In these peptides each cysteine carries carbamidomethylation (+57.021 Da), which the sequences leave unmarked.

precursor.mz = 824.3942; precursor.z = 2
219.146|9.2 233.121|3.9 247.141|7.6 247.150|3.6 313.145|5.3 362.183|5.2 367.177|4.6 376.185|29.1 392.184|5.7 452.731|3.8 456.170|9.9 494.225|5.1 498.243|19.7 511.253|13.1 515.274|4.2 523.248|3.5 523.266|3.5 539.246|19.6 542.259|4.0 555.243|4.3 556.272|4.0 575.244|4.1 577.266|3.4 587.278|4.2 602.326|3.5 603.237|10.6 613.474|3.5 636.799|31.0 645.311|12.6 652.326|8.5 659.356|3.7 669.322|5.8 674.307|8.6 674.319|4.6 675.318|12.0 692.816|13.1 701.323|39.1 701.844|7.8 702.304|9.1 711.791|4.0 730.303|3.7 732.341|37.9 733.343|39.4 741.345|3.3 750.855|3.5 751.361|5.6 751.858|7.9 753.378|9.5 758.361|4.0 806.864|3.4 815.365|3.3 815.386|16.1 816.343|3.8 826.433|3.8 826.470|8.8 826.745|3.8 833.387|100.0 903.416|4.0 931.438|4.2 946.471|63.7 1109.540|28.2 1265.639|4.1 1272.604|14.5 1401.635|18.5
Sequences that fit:
1. FVEYYLTSFHEGR (99%)
Formula: C78H106N18O22
Calculated monoisotopic mass: 1646.7729 Da
Error: +0.6 ppm
Cleavages seen: 9 of 12
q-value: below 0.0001
Protein: Oxysterol-binding protein-related protein 11 (OSBPL11, Q9BXB4)
Stretches of unproven order: H10-R13
What each peak is:
219.146|9.2[a2] 233.121|3.9[n/a] 247.141|7.6[b2] 247.150|3.6[n/a] 313.145|5.3[n/a] 362.183|5.2[n/a] 367.177|4.6[n/a] 376.185|29.1[b3] 392.184|5.7[n/a] 452.731|3.8[n/a] 456.170|9.9[n/a] 494.225|5.1[n/a] 498.243|19.7[y4] 511.253|13.1[a4] 515.274|4.2[n/a] 523.248|3.5[n/a] 523.266|3.5[n/a] 539.246|19.6[b4] 542.259|4.0[n/a] 555.243|4.3[VEYY internal] 556.272|4.0[n/a] 575.244|4.1[n/a] 577.266|3.4[n/a] 587.278|4.2[n/a] 602.326|3.5[n/a] 603.237|10.6[n/a] 613.474|3.5[n/a] 636.799|31.0[y10²⁺] 645.311|12.6[y5] 652.326|8.5[n/a] 659.356|3.7[n/a] 669.322|5.8[n/a] 674.307|8.6[n/a] 674.319|4.6[a5] 675.318|12.0[n/a] 692.816|13.1[y11-NH3²⁺] 701.323|39.1[y11²⁺] 701.844|7.8[n/a] 702.304|9.1[b5] 711.791|4.0[n/a] 730.303|3.7[n/a] 732.341|37.9[y6] 733.343|39.4[n/a] 741.345|3.3[n/a] 750.855|3.5[y12²⁺] 751.361|5.6[y12²⁺ iso1] 751.858|7.9[y12²⁺ iso2] 753.378|9.5[n/a] 758.361|4.0[n/a] 806.864|3.4[n/a] 815.365|3.3[n/a] 815.386|16.1[b6] 816.343|3.8[n/a] 826.433|3.8[n/a] 826.470|8.8[n/a] 826.745|3.8[n/a] 833.387|100.0[y7] 903.416|4.0[n/a] 931.438|4.2[n/a] 946.471|63.7[y8] 1109.540|28.2[y9] 1265.639|4.1[n/a] 1272.604|14.5[y10] 1401.635|18.5[y11]

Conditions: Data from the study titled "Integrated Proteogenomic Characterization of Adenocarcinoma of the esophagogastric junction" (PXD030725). The sample comes from Homo sapiens. Sample conditions: material: esophagogastric junction tissue. Cleaved with trypsin. Instrument = autoflex.